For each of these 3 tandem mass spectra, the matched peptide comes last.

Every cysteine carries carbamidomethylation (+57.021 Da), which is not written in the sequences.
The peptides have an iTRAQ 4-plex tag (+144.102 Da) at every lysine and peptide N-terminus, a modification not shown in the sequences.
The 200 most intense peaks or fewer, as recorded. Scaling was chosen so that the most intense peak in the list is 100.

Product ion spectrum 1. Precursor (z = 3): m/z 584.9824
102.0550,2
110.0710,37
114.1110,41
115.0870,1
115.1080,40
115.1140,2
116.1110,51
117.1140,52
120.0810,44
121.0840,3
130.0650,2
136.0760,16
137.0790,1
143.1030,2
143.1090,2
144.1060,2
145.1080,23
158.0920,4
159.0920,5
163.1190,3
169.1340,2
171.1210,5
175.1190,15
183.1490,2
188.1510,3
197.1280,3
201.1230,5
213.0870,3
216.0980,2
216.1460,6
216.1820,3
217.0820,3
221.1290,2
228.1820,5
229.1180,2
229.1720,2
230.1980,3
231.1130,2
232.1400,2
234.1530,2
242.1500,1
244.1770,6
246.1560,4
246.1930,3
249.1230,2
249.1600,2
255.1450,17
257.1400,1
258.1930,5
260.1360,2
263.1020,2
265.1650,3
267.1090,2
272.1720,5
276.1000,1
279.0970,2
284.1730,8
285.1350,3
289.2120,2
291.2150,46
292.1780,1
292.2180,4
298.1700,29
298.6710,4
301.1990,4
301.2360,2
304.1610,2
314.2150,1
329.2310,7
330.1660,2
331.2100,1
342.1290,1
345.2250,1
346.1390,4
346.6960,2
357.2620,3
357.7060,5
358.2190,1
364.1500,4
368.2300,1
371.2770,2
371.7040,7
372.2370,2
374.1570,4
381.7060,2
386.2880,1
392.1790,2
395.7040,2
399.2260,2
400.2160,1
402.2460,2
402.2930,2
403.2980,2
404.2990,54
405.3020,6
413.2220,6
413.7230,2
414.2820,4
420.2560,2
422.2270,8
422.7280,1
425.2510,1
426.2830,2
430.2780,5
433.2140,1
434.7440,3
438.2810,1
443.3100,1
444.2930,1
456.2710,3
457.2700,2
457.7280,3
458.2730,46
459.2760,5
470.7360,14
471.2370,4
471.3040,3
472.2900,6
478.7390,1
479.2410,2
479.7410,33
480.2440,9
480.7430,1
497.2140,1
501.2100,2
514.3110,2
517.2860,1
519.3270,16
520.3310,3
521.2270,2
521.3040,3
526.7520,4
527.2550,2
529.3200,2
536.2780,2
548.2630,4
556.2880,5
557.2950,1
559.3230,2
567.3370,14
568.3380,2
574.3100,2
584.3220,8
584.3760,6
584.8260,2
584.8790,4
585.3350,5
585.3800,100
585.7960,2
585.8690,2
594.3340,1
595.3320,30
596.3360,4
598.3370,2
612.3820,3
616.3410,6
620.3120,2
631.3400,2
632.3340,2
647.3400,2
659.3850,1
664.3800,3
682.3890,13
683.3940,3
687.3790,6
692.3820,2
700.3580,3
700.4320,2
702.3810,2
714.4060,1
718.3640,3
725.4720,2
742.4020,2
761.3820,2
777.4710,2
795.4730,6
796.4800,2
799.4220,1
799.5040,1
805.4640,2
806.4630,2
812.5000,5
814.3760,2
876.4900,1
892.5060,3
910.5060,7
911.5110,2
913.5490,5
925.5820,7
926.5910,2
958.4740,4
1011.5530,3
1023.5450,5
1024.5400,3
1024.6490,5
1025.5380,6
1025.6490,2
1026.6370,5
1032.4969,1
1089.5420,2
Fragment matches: 404.2990 y2, 117.1140 reporter, 116.1110 reporter, 458.2730 b3, 291.2150 y1, 120.0810 imm F, 114.1110 reporter, 115.1080 reporter, 110.0710 imm H, 479.7410 b7^2+, 595.3320 b4, 298.1700 b4^2+, 145.1080 whole tag, 136.0760 imm Y, 519.3270 y3, 470.7360 b7-18^2+, 567.3370 a4, 682.3890 y4, 480.2440 b7^2+ isotope, 422.2270 b6^2+, 371.7040 b5^2+, 910.5060 y6, 329.2310 b2, 413.2220 b6-18^2+, 795.4730 y5, 216.1460 b1, 405.3020 y2 isotope, 459.2760 b3 isotope, 430.2780 a3, 201.1230 internal DL-28, 958.4740 b7, 596.3360 b4 isotope, 471.2370 b7-18^2+ isotope, 346.1390 internal FTD-18, 364.1500 internal FTD, 292.2180 y1 isotope, 298.6710 b4^2+ isotope, 188.1510 a1, 1011.5530 y7, 683.3940 y4 isotope, 121.0840 imm F isotope, 285.1350 internal HF, 217.0820 internal TD, 664.3800 y4-18, 520.3310 y3 isotope, 501.2100 internal HFTD, 568.3380 a4 isotope, 742.4020 b5, 392.1790 internal DLY, 413.7230 b6-18^2+ isotope, 115.1140 reporter, 249.1230 internal FT, 102.0550 imm E, 229.1180 internal DL, 911.5110 y6 isotope, 536.2780 b8^2+, 231.1130 internal FT-18, 267.1090 internal EH, 221.1290 internal FT-28, 279.0970 internal YD, 330.1660 internal TDL, 796.4800 y5 isotope, 301.2360 a2, 480.7430 b7^2+ 2nd isotope, 386.2880 y2-18, 714.4060 a5, 422.7280 b6^2+ isotope, 137.0790 imm Y isotope, 257.1400 internal HF-28
Proposed sequence: ALEHFTDLYDIK - 99%
Modifications: only the fixed ones

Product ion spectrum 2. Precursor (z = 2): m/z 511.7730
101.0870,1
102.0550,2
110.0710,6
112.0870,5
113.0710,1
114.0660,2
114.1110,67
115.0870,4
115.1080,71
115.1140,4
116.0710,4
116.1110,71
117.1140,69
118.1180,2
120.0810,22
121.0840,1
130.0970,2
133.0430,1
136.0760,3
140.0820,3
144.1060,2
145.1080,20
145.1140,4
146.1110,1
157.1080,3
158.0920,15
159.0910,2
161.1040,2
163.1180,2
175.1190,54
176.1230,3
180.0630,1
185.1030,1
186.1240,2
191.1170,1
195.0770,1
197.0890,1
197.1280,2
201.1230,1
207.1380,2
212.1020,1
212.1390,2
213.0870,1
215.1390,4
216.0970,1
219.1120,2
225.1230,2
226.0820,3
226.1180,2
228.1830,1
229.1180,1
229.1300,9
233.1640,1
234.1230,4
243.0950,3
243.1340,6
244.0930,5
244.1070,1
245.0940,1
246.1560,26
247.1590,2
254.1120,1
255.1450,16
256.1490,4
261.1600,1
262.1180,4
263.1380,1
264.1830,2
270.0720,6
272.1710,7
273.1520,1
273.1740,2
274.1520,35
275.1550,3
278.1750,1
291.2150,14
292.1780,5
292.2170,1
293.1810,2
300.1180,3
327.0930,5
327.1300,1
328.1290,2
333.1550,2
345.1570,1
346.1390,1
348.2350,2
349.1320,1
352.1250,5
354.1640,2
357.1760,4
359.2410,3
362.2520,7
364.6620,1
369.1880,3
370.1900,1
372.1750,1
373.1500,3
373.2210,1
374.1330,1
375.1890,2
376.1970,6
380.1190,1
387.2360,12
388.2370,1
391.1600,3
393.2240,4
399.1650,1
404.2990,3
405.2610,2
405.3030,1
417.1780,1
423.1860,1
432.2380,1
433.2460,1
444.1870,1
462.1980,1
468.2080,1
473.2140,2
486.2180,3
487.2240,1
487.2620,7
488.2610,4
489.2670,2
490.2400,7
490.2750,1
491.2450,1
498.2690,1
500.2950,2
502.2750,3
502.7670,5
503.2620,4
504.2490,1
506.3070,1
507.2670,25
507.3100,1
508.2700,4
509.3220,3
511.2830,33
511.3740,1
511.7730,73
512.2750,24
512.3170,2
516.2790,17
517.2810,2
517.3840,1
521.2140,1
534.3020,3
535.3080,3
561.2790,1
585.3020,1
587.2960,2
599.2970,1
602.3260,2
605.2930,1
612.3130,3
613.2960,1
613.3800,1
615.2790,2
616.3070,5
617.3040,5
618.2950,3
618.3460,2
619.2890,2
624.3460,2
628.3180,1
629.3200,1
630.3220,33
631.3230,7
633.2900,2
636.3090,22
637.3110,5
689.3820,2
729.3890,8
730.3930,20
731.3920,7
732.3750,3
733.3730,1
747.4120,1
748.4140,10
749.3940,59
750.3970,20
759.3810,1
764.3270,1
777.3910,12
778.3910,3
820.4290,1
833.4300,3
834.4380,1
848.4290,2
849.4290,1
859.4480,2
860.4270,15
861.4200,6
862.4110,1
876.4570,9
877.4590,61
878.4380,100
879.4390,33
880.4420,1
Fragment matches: 511.7730 precursor^2+, 115.1080 reporter, 116.1110 reporter, 117.1140 reporter, 114.1110 reporter, 749.3940 y6, 175.1190 y1, 274.1520 b1, 630.3220 b4, 246.1560 y2, 507.2670 y4, 512.2750 precursor^2+ isotope, 636.3090 y5, 120.0810 imm F, 750.3970 y6 isotope, 145.1080 whole tag, 516.2790 b3, 158.0920 y1-17, 777.3910 b5, 387.2360 b2, 229.1300 y2-17, 490.2400 y4-17, 631.3230 b4 isotope, 376.1970 y3-17, 243.1340 internal IE, 502.7670 precursor-18^2+, 244.0930 internal EN, 112.0870 imm R-17, 637.3110 y5 isotope, 115.1140 reporter, 357.1760 internal IEN, 215.1390 internal IE-28, 503.2620 precursor-17^2+, 508.2700 y4 isotope, 393.2240 y3, 234.1230 internal NF-28, 262.1180 internal NF, 391.1600 internal ENF, 618.2950 y5-18, 176.1230 y1 isotope, 157.1080 y1-18, 612.3130 b4-18, 778.3910 b5 isotope, 373.1500 internal ENF-18, 226.0820 internal EN-18, 359.2410 a2, 275.1550 b1 isotope, 118.1180 reporter isotope, 602.3260 a4, 517.2810 b3 isotope, 333.1550 internal NFA, 848.4290 b6, 225.1230 internal IE-18, 219.1120 internal FA, 619.2890 y5-17, 247.1590 y2 isotope, 102.0550 imm E, 759.3810 b5-18, 613.2960 b4-17, 504.2490 internal IENF, 849.4290 b6 isotope, 462.1980 internal ENFA, 491.2450 y4-17 isotope, 820.4290 a6, 121.0840 imm F isotope, 498.2690 b3-18, 146.1110 whole tag isotope, 216.0970 internal EN-28, 191.1170 internal FA-28, 388.2370 b2 isotope, 245.0940 internal EN isotope
Proposed sequence: EIENFAR - 99%
Modifications: only the fixed ones | Species: Mus musculus

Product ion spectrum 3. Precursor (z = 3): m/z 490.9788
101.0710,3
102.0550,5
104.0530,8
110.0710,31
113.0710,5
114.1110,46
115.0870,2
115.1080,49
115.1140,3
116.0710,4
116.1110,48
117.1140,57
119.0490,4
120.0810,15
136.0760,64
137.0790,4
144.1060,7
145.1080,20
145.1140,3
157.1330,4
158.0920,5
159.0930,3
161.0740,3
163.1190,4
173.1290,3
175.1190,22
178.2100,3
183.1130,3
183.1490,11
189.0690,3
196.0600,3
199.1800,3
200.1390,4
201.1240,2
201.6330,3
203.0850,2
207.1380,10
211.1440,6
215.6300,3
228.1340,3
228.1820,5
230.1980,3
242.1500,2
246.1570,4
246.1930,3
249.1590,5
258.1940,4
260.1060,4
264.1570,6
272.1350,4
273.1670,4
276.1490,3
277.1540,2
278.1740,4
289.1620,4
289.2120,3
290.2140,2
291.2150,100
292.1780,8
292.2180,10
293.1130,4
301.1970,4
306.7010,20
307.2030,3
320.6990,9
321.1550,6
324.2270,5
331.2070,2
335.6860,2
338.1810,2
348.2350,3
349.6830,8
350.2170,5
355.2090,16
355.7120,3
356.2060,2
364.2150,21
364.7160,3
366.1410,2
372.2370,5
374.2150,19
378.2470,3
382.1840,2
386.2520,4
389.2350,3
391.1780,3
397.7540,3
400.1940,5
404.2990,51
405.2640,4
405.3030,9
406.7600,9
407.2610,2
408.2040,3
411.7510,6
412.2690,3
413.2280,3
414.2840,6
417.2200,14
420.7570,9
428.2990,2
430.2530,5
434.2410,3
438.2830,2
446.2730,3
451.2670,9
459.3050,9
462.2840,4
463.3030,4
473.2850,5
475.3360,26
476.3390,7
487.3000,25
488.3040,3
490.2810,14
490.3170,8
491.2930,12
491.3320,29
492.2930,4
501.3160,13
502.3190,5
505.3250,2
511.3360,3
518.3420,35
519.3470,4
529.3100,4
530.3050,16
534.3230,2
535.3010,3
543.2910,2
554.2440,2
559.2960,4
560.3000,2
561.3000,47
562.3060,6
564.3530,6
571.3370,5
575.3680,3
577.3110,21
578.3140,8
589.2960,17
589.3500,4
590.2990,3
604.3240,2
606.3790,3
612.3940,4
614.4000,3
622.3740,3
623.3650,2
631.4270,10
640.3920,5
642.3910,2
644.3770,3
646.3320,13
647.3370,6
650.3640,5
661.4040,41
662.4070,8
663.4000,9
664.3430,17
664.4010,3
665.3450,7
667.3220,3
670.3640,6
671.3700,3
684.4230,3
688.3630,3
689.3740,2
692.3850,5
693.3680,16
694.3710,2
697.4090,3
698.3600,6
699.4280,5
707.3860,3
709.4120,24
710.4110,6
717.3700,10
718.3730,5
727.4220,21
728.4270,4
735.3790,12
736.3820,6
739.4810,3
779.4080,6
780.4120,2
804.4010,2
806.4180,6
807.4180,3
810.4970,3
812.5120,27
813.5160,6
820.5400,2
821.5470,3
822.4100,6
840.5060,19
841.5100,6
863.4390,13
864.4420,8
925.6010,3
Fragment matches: 291.2150 y1, 117.1140 reporter, 404.2990 y2, 115.1080 reporter, 116.1110 reporter, 114.1110 reporter, 518.3420 y3, 812.5120 a6, 709.4120 b5-18, 727.4220 b5, 364.2150 b5^2+, 145.1080 whole tag, 840.5060 b6, 355.2090 b5-18^2+, 501.3160 y3-17, 292.2180 y1 isotope, 631.4270 y4, 405.3030 y2 isotope, 420.7570 b6^2+, 320.6990 b4^2+, 264.1570 b3^2+, 813.5160 a6 isotope, 710.4110 b5-18 isotope, 841.5100 b6 isotope, 411.7510 b6-18^2+, 640.3920 b4, 699.4280 a5, 102.0550 imm E, 430.2530 b2, 502.3190 y3-17 isotope, 728.4270 b5 isotope, 519.3470 y3 isotope, 612.3940 a4, 355.7120 b5-18^2+ isotope, 622.3740 b4-18, 364.7160 b5^2+ isotope, 614.4000 y4-17, 115.1140 reporter, 413.2280 b2-17, 215.6300 b2^2+, 534.3230 b8^2+, 623.3650 b4-17
Proposed sequence: REPLSLINLK - 99%
Modifications: only the fixed ones | Species: Mus musculus

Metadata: The sample was taken from Mus musculus. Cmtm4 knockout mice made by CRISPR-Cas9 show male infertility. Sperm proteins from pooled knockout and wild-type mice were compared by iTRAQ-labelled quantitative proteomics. Sample conditions: material: sperm; itraq mix: Cmtm4 knockout and wild type. Protease: trypsin. The instrument was Q Exactive.